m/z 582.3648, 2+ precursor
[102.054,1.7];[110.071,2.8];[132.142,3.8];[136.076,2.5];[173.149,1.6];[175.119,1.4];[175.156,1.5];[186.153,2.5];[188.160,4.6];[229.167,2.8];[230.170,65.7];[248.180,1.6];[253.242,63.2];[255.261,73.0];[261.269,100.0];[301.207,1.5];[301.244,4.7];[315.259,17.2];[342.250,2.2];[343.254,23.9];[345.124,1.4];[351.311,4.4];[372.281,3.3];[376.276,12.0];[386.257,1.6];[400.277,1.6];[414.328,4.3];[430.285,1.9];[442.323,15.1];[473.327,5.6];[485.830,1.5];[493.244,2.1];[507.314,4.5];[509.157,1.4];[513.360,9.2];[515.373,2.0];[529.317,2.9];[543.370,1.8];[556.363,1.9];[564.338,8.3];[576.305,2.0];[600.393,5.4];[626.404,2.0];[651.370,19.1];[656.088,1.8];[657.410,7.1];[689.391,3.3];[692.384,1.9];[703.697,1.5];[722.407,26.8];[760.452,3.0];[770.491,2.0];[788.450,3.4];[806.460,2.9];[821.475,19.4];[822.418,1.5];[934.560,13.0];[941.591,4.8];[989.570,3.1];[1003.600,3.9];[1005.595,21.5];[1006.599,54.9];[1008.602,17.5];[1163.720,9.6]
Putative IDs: {"(tmt)-LVASGMK(tmt)": "very high, 99%"}
Elemental formula: C46[13C]8H96N10[15N]2O13S
Mass error: +0.1 ppm
Intensity explained: 36%
Taxon: Mytilus galloprovincialis
Precursor neutral mass: 1162.715 Da
Order taken from the database: none
Peak identities:
376.276: y1
507.314: y2
564.338: y3
651.370: y4
722.407: y5
821.475: y6
343.254: b1
442.323: b2
513.360: b3
600.393: b4
657.410: b5
788.450: b6
315.259: a1
414.328: a2
1163.720: precursor
230.170: cleaved tag

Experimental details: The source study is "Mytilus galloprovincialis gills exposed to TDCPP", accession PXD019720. Organism of origin: Mytilus galloprovincialis. The protein sample was treated with trypsin for digestion. Acquisition instrument: LTQ Orbitrap Elite.